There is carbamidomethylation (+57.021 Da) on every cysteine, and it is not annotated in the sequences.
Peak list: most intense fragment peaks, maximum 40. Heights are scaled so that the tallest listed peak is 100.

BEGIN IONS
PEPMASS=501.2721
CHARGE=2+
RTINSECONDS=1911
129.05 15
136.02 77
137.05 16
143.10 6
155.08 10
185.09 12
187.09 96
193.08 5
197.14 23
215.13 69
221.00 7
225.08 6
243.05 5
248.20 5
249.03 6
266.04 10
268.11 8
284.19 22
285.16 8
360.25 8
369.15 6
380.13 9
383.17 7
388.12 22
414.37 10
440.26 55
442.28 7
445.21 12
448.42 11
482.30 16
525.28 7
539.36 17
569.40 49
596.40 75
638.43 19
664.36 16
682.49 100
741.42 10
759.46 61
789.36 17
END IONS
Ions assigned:
ion	m/z
Y immonium	136.02
y1	155.08
a2	215.13
b2-H2O	225.08
b2	243.05
y2	284.19
y7 2+	380.13
y3	383.17
b3-H2O	388.12
y4	440.26
b4-H2O	445.21
y5	539.36
y6	596.40
y7-H2O	741.42
y7	759.46
Peptide: ELYGVGVEK[Label:13C(6)15N(2)] (confidence 99%)
Mods: a heavy SILAC label on K9 | Chemical formula: C39[13C]6H72N8[15N]2O15 | Monoisotopic mass: 1000.5321 Da | Error: -2.4 ppm | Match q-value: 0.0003 | Protein match: Replication factor C subunit 3 (RFC3, P40938) | Position in protein: 58-66 | Protein's organism: Homo sapiens | Neutral mass: 1000.530 Da

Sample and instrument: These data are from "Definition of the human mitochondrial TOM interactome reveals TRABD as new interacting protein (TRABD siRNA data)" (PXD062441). Taxonomy: Homo sapiens. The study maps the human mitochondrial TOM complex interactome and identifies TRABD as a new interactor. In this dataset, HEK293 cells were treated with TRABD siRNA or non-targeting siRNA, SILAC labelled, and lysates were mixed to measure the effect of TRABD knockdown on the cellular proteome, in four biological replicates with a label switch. The sample: strain: HEK293 Flp-In T-REx; material: whole cell lysate; medium: SILAC DMEM high glucose with 10% dialyzed FBS; time: 72 h after siRNA transfection; silac mix: TRABD siRNA versus non-targeting siRNA. Digested with trypsin. Acquisition details: instrument Orbitrap Ascend, fragmentation HCD. Fragment tolerance: 0.5 m/z.